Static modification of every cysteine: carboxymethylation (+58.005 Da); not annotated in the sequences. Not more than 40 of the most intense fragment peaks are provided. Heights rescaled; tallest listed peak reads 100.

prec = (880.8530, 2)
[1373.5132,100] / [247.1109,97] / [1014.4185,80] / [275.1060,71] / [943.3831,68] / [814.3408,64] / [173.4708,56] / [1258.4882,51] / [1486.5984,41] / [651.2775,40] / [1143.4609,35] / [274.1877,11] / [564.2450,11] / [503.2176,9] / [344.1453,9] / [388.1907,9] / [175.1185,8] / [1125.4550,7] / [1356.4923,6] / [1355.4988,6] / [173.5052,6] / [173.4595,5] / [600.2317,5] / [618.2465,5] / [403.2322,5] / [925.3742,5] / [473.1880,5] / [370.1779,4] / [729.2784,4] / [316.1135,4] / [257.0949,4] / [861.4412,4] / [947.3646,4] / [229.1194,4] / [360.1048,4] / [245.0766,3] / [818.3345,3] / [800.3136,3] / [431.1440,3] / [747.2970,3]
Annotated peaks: 175.1185 -> y1, 274.1877 -> y2, 403.2322 -> y3, 564.2450 -> y4, 651.2775 -> y5, 814.3408 -> y6, 943.3831 -> y7, 1014.4185 -> y8, 1143.4609 -> y9, 1258.4882 -> y10, 1373.5132 -> y11, 1486.5984 -> y12, 275.1060 -> b2, 388.1907 -> b3, 503.2176 -> b4, 618.2465 -> b5, 818.3345 -> b7, 947.3646 -> b8, 925.3742 -> y7-H2O, 1125.4550 -> y9-H2O, 1355.4988 -> y11-H2O, 1356.4923 -> y11-NH3, 257.0949 -> b2-H2O, 370.1779 -> b3-H2O, 600.2317 -> b5-H2O, 729.2784 -> b6-H2O, 800.3136 -> b7-H2O, 247.1109 -> a2, 229.1194 -> int(LD), 245.0766 -> int(DE), 316.1135 -> int(DEA), 344.1453 -> int(LDD), 360.1048 -> int(DDE), 431.1440 -> int(DDEA), 473.1880 -> int(LDDE)
Proposed peptide: CLLDDEAEYSCEVR - 0.99
PTMs: only the fixed ones | Elemental formula: C71H109N17O31S2 | Calculated monoisotopic mass: 1759.6917 Da | Precursor mass error: -0.1 ppm | Explained intensity: 91% | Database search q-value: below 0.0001 | Neutral mass: 1759.691 Da

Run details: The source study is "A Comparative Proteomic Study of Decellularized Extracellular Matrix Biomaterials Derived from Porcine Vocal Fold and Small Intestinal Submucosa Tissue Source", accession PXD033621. The sample analysed here came from Sus scrofa. Sample conditions: material: vocal fold; treatment: decellularized. enzyme=trypsin. Which instrument? Orbitrap Fusion.